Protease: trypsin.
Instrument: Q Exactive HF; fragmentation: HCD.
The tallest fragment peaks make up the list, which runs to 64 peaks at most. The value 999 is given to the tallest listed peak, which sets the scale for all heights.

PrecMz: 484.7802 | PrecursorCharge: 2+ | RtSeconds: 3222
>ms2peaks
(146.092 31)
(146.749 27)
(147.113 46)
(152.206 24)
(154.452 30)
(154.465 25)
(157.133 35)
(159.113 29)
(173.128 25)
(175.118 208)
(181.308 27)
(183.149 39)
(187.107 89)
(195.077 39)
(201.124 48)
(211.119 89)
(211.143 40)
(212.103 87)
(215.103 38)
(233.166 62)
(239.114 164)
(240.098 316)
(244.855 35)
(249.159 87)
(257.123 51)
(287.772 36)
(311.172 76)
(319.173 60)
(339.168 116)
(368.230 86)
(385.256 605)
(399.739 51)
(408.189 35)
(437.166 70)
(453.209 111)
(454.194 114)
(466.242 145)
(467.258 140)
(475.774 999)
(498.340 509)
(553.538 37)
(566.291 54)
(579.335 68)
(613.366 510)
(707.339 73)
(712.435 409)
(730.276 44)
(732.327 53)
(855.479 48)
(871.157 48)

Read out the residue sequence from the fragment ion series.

Neutral precursor mass: 967.546 Da, from m/z 484.7802 at charge 2+.

y fragments, read from the C-terminus, starting with one water and one proton (19.018):
y1 175.118: +156.100 = R
y3 385.256: +210.138 = a gap, perhaps L/I + P
y4 498.340: +113.084 = L/I
y5 613.366: +115.026 = D
y6 712.435: +99.069 = V
Going from the last y ion to the whole peptide (MH+): 256.12 = possibly Q + Q

These singly charged ions give only part of the sequence: {256.12}VDL{210.138}R. L stands for leucine or isoleucine, which have the same mass.

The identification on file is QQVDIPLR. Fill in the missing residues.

QQ accounts for the 256.12 gap (calc. 256.117).
PL accounts for the 210.138 gap (calc. 210.137).
Whole peptide: calculated 967.545 Da, measured 967.546.

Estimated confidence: 0.99
Assigned peaks:
475.774 → prec-H2O++
385.256 → y3
613.366 → y5
498.340 → y4
712.435 → y6
240.098 → b2-NH3
175.118 → y1
239.114 → b2-H2O
339.168 → b3-NH3
454.194 → b4-NH3
453.209 → b4-H2O
187.107 → int. VD-CO
368.230 → y3-NH3
566.291 → b5-H2O
257.123 → b2
211.143 → int. IP
183.149 → int. IP-CO
215.103 → int. VD